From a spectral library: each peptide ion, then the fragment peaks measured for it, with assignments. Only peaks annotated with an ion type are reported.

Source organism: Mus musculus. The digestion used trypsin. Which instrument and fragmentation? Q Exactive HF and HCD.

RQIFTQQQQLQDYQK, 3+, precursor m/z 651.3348
120.081	44	immonium F
129.102	100	y1-18
130.086	16	y1-17
136.075	42	immonium Y
147.113	30	y1
258.143	15	y2-17
275.172	10	y2
285.168	10	b2
314.681	11	b5-18^2+
370.254	13	a3
378.708	9	b6-18^2+
398.249	54	b3
438.232	16	y3
545.319	72	b4
553.259	32	y4
618.366	11	a5
628.352	17	b5-18
646.373	60	b5
664.295	13	y5-17
681.324	12	y5
746.432	9	a6
774.421	46	b6
794.403	16	y6
902.481	13	b7
905.421	9	y7-17
922.454	9	y7
1030.528	10	b8
1033.506	13	y8-17
How sure: very strong, 99%

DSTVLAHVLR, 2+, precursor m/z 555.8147
158.092	16	y1-17
175.071	15	a2
175.118	100	y1
286.103	81	b3-18
288.202	23	y2
304.113	16	b3
308.171	10	AHV internal
322.186	12	LAH internal
385.171	24	b4-18
387.270	20	y3
421.254	14	VLAH internal
524.328	39	y4
595.366	81	y5
708.450	100	y6
807.516	34	y7
908.564	13	y8
How sure: very strong, 99%

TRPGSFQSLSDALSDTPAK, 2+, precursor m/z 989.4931
120.081	3	immonium F
129.102	21	y1-18
130.085	13	y1-17
141.102	9	PA-28 internal
147.112	29	y1
169.097	11	PA internal
201.123	3	y2-17
218.149	14	y2
241.128	19	b2-17
258.154	15	b2
270.144	3	TPA internal
297.191	10	y3-18
315.202	100	y3
389.183	3	PGSF internal
398.236	4	y4-18
416.249	39	y4
531.276	5	y5
588.780	5	b11^2+
618.305	11	y6
624.300	4	b12^2+
680.841	3	b13^2+
802.430	12	y8
861.414	5	b8
974.490	3	b9
980.494	14	precursor-18^2+
1176.561	26	b11
1247.607	5	b12
1360.685	11	b13
1562.730	47	b15
1635.791	3	a16
1645.800	4	b16-18
1663.779	25	b16
1720.844	4	y17
How sure: very strong, 99%